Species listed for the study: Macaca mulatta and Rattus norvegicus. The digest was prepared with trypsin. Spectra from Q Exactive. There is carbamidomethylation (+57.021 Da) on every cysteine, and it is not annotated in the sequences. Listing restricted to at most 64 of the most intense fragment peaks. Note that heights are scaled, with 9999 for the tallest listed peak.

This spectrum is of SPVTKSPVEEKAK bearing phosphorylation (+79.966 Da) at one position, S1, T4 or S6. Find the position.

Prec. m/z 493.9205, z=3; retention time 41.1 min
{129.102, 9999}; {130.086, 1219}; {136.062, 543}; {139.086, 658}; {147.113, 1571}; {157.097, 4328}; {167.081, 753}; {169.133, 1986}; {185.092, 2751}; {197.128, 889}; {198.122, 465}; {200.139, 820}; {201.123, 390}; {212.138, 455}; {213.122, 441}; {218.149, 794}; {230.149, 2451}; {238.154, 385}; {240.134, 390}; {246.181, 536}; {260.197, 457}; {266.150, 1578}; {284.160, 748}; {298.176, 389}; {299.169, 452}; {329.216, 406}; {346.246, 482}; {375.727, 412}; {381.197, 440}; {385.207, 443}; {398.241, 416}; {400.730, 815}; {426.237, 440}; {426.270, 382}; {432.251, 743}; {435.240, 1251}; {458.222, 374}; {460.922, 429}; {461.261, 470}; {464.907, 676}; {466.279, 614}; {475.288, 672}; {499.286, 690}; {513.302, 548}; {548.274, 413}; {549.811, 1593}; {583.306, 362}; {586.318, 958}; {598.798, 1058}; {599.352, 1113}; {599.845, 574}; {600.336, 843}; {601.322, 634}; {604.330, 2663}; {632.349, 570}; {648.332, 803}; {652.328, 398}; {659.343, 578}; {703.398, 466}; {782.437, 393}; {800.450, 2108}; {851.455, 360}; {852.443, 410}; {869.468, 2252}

The site is S6: SPVTKS[Phospho]PVEEKAK. Placement on S6 fits b4 at 385.207, b5 at 513.302 and y9^2 at 548.274; placement on T4 does not. Compatible with b2 at 185.092, y10^2 at 598.798 and y11^2 at 648.332: S6. Not compatible: S1.

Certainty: almost certain
Annotation:
147.113 y1
218.149 y2
346.246 y3
475.288 y4
604.330 y5
703.398 y6
800.450 y7
400.730 y7^2
548.274 y9^2
598.798 y10^2
648.332 y11^2
464.907 y12^3
185.092 b2
284.160 b3
385.207 b4
513.302 b5
129.102 y1-H2O
130.086 y1-NH3
200.139 y2-H2O
201.123 y2-NH3
329.216 y3-NH3
586.318 y5-H2O
782.437 y7-H2O
869.468 y8-H3PO4
435.240 y8-H3PO4^2
499.286 y9-H3PO4^2
549.811 y10-H3PO4^2
167.081 b2-H2O
266.150 b3-H2O
157.097 a2
461.261 precursor-H3PO4^3
169.133 internal PV-CO
197.128 internal PV
212.138 internal TK-H2O
230.149 internal TK
298.176 internal PVT
426.270 internal PVTK
458.222 internal EEKA
583.306 internal PVEEK